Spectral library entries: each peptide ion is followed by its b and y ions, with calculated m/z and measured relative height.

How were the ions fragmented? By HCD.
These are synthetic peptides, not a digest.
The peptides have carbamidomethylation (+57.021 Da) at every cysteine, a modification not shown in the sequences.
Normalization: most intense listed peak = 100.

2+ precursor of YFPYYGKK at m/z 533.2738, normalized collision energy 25
<pre>
> 147.113 1 y1
> 311.139 26 b2
> 332.229 1 y3
> 378.208 44 y6^2
> 451.742 5 y7^2
> 495.293 2 y4
> 658.356 3 y5
> 755.409 100 y6
> 902.477 2 y7
</pre>

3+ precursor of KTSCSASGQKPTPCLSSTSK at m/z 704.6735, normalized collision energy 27
<pre>
> 147.113 8 y1
> 230.150 11 b2
> 234.145 7 y2
> 335.193 3 y3
> 422.225 7 y4
> 440.216 16 y8^2
> 477.213 7 b4
> 509.257 9 y5
> 518.248 11 b10^2
> 539.266 39 y10^2
> 564.245 3 b5
> 566.774 7 b11^2
> 603.313 11 y11^2
> 617.298 29 b12^2
> 635.282 11 b6
> 667.343 3 y12^2
> 695.853 5 y13^2
> 722.314 11 b7
> 739.369 8 y14^2
> 745.840 3 b14^2
> 774.888 8 y15^2
> 779.335 8 b8
> 782.371 3 y7
> 818.404 10 y16^2
> 845.898 3 b16^2
> 879.424 52 y8
> 889.414 9 b17^2
> 898.419 7 y17^2
> 907.394 63 b9
> 939.938 9 b18^2
> 941.935 42 y18^2
> 980.472 10 y9
> 983.454 15 b19^2
> 992.459 77 y19^2
> 1035.489 30 b10
> 1077.525 100 y10
> 1205.620 3 y11
</pre>

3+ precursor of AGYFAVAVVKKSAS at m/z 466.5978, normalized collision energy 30
<pre>
> 106.050 8 y1
> 129.066 22 b2
> 177.087 3 y2
> 292.129 16 b3
> 310.192 3 y6^2
> 359.727 9 y7^2
> 392.214 17 y4
> 395.245 29 y8^2
> 439.198 20 b4
> 444.779 42 y9^2
> 480.298 90 y10^2
> 510.235 3 b5
> 520.309 27 y5
> 553.832 100 y11^2
> 609.303 6 b6
> 611.353 2 b12^2
> 619.377 38 y6
> 635.364 18 y12^2
> 663.874 33 y13^2
> 718.446 31 y7
> 789.483 51 y8
> 888.551 16 y9
> 959.588 9 y10
> 1106.657 2 y11
</pre>